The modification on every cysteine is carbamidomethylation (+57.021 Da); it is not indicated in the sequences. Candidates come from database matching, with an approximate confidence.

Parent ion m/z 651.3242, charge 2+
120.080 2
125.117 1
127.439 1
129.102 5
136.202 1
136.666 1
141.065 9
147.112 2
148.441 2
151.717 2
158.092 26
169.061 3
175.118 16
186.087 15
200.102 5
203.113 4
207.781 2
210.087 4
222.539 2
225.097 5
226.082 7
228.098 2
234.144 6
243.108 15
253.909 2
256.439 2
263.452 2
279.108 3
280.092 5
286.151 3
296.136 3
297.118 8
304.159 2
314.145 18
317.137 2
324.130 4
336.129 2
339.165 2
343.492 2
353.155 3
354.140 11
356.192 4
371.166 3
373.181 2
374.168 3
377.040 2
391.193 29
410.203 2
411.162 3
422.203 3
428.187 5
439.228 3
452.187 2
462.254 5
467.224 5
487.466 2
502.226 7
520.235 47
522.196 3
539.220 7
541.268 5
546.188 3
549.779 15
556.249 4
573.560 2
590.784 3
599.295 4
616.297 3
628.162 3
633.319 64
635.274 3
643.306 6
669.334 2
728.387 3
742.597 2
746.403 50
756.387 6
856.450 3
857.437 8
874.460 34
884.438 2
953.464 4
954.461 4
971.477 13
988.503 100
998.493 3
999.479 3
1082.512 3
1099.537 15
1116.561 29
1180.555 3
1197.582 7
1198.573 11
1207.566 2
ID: NAQNQLLESER
Confidence in the match: 99%
Precursor error: -2.5 ppm | Share of listed intensity explained: 74% | Observed mass: 1300.634 Da
Ion assignments:
158.092  a2
169.061  b2-17
175.118  y1
186.087  b2
200.102  int. AQ
243.108  int. QN
286.151  a3
296.136  b3-18
297.118  b3-17
304.159  y2
314.145  b3
356.192  int. NQL
371.166  int. QNQ
373.181  y3-18
374.168  y3-17
391.193  y3
411.162  b4-17
428.187  b4
502.226  y4-18
520.235  y4
539.220  b5-17
549.779  y9-18(2+)
556.249  b5
616.297  y5-17
633.319  y5
669.334  b6
728.387  y6-18
746.403  y6
856.450  y7-18
857.437  y7-17
874.460  y7
971.477  y8-17
988.503  y8
998.493  b9
1099.537  y9-17
1116.561  y9

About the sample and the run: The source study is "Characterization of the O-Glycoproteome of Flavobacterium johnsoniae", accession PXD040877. The sample is from Flavobacterium johnsoniae UW101. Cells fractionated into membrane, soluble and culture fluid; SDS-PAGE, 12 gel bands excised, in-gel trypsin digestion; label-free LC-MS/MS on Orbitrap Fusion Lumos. Recorded for this sample: strain: UW101; extract: SDS-PAGE gel bands, trypsin digest. Proteins were digested with trypsin. Recorded on Orbitrap Fusion Lumos.